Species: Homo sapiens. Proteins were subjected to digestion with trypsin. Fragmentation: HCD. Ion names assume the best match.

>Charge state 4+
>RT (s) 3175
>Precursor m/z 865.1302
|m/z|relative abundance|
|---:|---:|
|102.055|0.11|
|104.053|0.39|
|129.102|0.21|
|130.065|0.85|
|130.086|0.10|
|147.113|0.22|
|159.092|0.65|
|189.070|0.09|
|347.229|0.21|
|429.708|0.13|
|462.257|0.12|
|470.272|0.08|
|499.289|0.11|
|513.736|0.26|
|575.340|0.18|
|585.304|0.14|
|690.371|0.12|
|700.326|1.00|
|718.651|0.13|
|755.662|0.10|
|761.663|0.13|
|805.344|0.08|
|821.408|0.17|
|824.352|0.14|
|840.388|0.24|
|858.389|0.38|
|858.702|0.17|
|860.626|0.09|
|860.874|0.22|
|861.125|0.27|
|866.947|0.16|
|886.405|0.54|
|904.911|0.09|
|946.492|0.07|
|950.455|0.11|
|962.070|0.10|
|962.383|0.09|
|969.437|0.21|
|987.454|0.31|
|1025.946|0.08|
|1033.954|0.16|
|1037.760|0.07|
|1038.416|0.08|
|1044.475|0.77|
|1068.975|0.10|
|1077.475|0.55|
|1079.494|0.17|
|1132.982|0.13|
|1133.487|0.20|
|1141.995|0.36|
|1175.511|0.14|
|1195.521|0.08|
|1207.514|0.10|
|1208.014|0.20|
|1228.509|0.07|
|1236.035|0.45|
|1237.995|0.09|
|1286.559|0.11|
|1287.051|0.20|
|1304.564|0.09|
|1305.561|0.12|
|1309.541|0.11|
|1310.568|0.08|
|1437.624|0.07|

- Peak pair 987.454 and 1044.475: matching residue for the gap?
  Gap of 57.021 observed, consistent with residue mass 57.021 for glycine (G).

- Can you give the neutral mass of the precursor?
  3456.492 Da = 4 × (m/z − 1.00728).

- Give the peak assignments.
  y1 +K = 147.113; y3 +TV = 347.229; y4 +D = 462.257; y5 +I = 575.340; y6 +D = 690.371; y7 +M = 821.408; y8 +E = 950.455; y9 +E = 1079.494; y11 +DD = 1309.541; y14++ +NKK = 840.388; y15++ +E = 904.911; y16++ +E = 969.437; y17++ +E = 1033.954; y18++ +S = 1077.475; y18+++ = 718.651; y19++ +E = 1141.995; y19+++ = 761.663; y20++ +M = 1207.514; y20+++ = 805.344; y21++ +G = 1236.035; y21+++ = 824.352; y22++ +T = 1286.559; b4 = 470.272; b5 +D = 585.304; b6 +D = 700.326; b7 +W = 886.405; b8 +T = 987.454; b9 +G = 1044.475; b10 +M = 1175.511; b11 +E = 1304.564; b26+++ = 1037.760; y1-H2O = 129.102; y1-NH3 = 130.086; y19-H2O++ = 1132.982; y19-NH3++ = 1133.487; b9-H2O++ = 513.736; p-H2O++++ = 860.626; p-NH3++++ = 860.874; internal GM = 189.070; E immonium = 102.055; M immonium = 104.053; W immonium = 159.092; p-NH3++++ isotope = 861.125; y20++ isotope = 1208.014; y22++ isotope = 1287.051; b11 isotope = 1305.561

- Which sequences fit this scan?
  RLAEDDWTGMESEEENKKDDEEMDIDTVK
Confidence in the match: high

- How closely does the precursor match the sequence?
  Error in ppm: +2.8 (calculated m/z 865.1278).

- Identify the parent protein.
  Snurportin-1 (SNUPN, O95149), residues 64 to 92.

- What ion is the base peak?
  That peak, m/z 700.326, is b6: the first 6 residues (RLAEDD), charge 1+.

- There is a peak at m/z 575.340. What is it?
  That peak, m/z 575.340, is y5: the last 5 residues (IDTVK), charge 1+.